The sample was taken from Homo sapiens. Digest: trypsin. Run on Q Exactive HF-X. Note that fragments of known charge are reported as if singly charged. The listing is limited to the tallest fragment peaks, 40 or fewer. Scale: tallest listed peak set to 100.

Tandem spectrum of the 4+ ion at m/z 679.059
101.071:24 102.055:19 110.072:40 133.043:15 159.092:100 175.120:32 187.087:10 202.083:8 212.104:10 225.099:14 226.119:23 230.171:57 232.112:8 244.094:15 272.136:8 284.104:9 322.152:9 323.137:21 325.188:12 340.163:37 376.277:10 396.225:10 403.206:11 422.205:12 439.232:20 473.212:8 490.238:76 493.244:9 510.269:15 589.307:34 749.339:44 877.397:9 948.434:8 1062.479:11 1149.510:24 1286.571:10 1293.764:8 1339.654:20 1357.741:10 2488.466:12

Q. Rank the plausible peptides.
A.
- NPQVASTWNEVNSHSNAQC(+57.02)VSNNR (high)

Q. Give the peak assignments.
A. imm(Q) 101.071, imm(E) 102.055, imm(H) 110.072, imm(C(cam)) 133.043, imm(W) 159.092, y1 175.120, int. NS 202.083, b2 212.104, int. SH 225.099, int. PQ 226.119, int. NE 244.094, y2-NH3 272.136, b3-H2O 322.152, b3-NH3 323.137, int. PQV 325.188, b3 340.163, int. PQVA 396.225, y3 403.206, b4-NH3 422.205, b4 439.232, y4-NH3 473.212, y4 490.238, b5-NH3 493.244, b5 510.269, y5 589.307, y6 749.339, y7 877.397, y8 948.434, y9 1062.479, y10 1149.510, y11 1286.571

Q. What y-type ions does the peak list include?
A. y1, y3, y4, y5, y6, y7, y8, y9, y10 and y11.

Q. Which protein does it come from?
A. Pericentriolar material 1 protein (PCM1, Q15154), residues 550 to 573.

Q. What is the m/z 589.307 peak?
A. m/z 589.307 is identified as y5, representing the last 5 residues (VSNNR), charge 1+.